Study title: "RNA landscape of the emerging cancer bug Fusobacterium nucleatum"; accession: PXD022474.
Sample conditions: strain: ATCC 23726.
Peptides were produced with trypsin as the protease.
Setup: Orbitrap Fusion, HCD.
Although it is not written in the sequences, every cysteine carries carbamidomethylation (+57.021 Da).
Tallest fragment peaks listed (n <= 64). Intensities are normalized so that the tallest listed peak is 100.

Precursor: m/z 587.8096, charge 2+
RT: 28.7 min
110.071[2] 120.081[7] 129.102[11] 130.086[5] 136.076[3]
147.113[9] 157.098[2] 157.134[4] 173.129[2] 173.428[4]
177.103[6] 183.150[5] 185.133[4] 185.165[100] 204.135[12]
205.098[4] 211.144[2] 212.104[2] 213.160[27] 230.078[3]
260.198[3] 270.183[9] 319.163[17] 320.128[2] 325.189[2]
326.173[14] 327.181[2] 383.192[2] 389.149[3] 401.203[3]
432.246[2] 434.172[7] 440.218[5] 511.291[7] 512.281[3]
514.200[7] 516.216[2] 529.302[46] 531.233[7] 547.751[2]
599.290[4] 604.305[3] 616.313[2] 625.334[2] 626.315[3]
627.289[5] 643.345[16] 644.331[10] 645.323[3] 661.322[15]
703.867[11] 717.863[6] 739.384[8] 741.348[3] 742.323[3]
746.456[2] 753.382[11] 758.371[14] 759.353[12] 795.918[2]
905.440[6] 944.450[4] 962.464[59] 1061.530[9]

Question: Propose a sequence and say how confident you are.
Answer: {"IVGFDNPIDGK": "99%"}

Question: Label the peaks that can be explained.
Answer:
- 120.081: immonium F
- 129.102: y(1)-H2O
- 130.086: y(1)-NH3
- 147.113: y(1)
- 157.098: int VG
- 177.103: int GF-CO
- 183.150: int PI-CO
- 185.165: a(2)
- 204.135: y(2)
- 205.098: int GF
- 211.144: int PI
- 212.104: int NP
- 213.160: b(2)
- 230.078: int DN
- 270.183: b(3)
- 319.163: y(3)
- 320.128: int GFD
- 325.189: int NPI
- 326.173: int PID
- 383.192: int PIDG
- 432.246: y(4)
- 434.172: int GFDN
- 440.218: int DNPI
- 511.291: y(5)-H2O
- 529.302: y(5)
- 625.334: y(6)-H2O
- 626.315: y(6)-NH3
- 643.345: y(6)
- 741.348: y(7)-NH3
- 758.371: y(7)
- 905.440: y(8)
- 944.450: y(9)-H2O
- 962.464: y(9)
- 1061.530: y(10)

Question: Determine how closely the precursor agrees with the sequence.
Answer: The error is +1.4 ppm, given a calculated m/z of 587.8088.

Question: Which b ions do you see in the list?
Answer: b2 and b3.

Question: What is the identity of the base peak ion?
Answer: The ion a(2) gives the peak at m/z 185.165; it corresponds to the first 2 residues (IV), charge 1+, minus CO.

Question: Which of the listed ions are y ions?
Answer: y1, y2, y3, y4, y5, y6, y7, y8, y9 and y10.